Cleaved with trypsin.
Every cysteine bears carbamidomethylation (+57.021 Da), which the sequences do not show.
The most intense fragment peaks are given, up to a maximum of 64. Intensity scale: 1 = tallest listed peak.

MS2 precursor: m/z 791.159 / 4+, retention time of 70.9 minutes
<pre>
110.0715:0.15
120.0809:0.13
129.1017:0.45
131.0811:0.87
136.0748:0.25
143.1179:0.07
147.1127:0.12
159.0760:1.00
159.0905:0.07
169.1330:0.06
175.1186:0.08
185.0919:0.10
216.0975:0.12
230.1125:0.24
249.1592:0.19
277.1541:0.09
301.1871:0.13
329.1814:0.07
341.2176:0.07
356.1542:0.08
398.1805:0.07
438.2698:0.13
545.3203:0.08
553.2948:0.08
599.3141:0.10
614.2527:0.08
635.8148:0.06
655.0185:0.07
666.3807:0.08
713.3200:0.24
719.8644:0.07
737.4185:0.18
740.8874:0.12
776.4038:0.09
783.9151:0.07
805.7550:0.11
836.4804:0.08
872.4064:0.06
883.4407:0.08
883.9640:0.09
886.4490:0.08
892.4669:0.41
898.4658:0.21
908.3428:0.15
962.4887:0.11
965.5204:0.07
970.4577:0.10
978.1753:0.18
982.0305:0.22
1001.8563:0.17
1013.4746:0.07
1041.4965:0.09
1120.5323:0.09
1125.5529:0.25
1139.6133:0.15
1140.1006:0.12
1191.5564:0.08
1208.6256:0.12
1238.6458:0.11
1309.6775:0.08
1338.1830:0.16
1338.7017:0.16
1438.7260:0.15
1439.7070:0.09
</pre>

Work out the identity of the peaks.
110.07,imm. H
129.10,y(1)-H2O+
131.08,a(2)+
136.07,imm. Y
147.11,y(1)+
159.08,b(2)+
216.10,internal-ASG
230.11,b(3)+
277.15,y(4)++
329.18,internal-KEA
356.15,b(5)-H2O+
398.18,internal-PYH
438.27,y(3)+
553.29,y(4)+
614.25,internal-PYHSE
655.02,y(17)+++
666.38,y(5)+
713.32,internal-PYHSEV
719.86,y(12)++
737.42,y(6)+
783.92,y(13)++
805.76,y(21)+++
836.48,y(7)+
883.96,y(15)++
892.47,y(23)+++
962.49,b(19)++
965.52,y(8)+
978.18,y(26)+++
982.03,y(17)++
1001.86,y(27)+++
1125.55,y(9)+
1139.61,y(20)++
1140.10,y(20)++ isotope
1238.65,y(10)+
1309.68,y(11)+
1338.18,y(23)++
1338.70,y(23)++ isotope
1438.73,y(12)+
1439.71,y(12)+ isotope

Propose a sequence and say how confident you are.
SAASGIPYHSEVPVSLKEAICEVALDYKK, probability 99%

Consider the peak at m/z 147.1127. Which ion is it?
m/z 147.1127 is assigned as y(1)+, that is, the last residue (K), charge 1+.

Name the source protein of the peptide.
Spectrin beta chain, non-erythrocytic 1 (Sptbn1, Q62261, Mus musculus), residues 2241 to 2269.